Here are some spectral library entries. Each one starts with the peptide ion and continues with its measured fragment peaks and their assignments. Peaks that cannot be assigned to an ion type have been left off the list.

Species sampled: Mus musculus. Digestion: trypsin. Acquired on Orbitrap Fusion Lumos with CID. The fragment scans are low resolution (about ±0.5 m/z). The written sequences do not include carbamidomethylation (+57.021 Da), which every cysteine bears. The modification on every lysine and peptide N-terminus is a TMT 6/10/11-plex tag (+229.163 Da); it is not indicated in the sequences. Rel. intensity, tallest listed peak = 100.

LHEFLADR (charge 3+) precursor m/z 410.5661
- [174.99,9] [y1]
- [240.70,11] [b2^2+]
- [290.02,7] [y2]
- [305.30,42] [b3^2+]
- [361.05,29] [y3]
- [376.13,22] [y6^2+]
- [378.94,100] [b4^2+]
- [435.47,9] [b5^2+ or y7-H2O^2+]
- [480.21,32] [b2]
- [481.32,8] [b2 isotope]
- [528.32,18] [b7^2+]
- [609.25,10] [b3]
- [621.32,23] [y5]
- [756.39,18] [b4]
- [757.42,6] [b4 isotope]
ID confidence: 99%

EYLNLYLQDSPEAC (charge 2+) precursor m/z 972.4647
- [476.08,46] [y4]
- [563.03,25] [y5]
- [607.37,7] [a3]
- [635.12,8] [b3]
- [678.13,18] [y6]
- [749.30,12] [b4]
- [788.20,8] [y7-H2O]
- [806.24,54] [y7]
- [862.41,47] [b5]
- [863.48,6] [b5 isotope]
- [919.15,62] [y8]
- [920.22,7] [y8 isotope]
- [1025.29,72] [b6]
- [1064.27,9] [y9-H2O]
- [1082.49,27] [y9]
- [1138.50,100] [b7]
- [1195.25,11] [y10]
- [1266.39,52] [b8]
- [1381.42,35] [b9]
- [1468.47,100] [b10]
- [1469.56,9] [b10 isotope]
- [1765.51,6] [b13]
ID confidence: 99%